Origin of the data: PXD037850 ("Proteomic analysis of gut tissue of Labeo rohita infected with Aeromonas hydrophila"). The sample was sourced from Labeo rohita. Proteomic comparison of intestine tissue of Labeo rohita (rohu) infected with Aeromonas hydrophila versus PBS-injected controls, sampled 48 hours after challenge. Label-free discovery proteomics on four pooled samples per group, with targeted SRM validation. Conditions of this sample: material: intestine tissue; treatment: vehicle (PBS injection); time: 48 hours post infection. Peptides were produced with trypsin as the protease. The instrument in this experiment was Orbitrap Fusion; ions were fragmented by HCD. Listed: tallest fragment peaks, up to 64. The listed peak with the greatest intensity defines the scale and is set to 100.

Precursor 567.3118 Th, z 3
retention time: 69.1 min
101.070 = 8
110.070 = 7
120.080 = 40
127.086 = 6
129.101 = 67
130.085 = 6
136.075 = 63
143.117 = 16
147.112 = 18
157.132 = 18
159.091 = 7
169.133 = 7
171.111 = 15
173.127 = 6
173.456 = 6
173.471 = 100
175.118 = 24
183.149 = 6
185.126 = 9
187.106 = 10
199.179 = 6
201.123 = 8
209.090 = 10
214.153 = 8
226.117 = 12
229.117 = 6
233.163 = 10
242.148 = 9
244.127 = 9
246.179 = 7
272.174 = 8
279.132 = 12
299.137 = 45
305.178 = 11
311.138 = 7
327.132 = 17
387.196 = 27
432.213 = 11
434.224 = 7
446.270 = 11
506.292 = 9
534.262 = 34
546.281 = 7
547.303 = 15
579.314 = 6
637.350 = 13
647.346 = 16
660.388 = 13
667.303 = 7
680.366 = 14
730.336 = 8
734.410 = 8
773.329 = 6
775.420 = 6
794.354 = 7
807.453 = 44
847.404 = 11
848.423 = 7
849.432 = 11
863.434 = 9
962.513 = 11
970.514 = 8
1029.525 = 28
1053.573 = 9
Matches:
#1 DKWLKPDGLIFPDR | 99%
Mods: none
Precursor error: +2.5 ppm
Observed mass: 1698.914 Da
Order not fixed by the main ion series: D1-K2, W3-L4, P6-L9, P12-D13
Ions assigned:
| m/z | ion |
|---|---|
| 120.08 | F immonium |
| 159.09 | W immonium |
| 175.12 | y(1) |
| 226.12 | b(2)-H2O |
| 244.13 | b(2) |
| 387.20 | y(3) |
| 534.26 | y(4) |
| 579.31 | y(10)^2 |
| 647.35 | y(5) |
| 1029.53 | y(9) |
| 1053.57 | b(9) |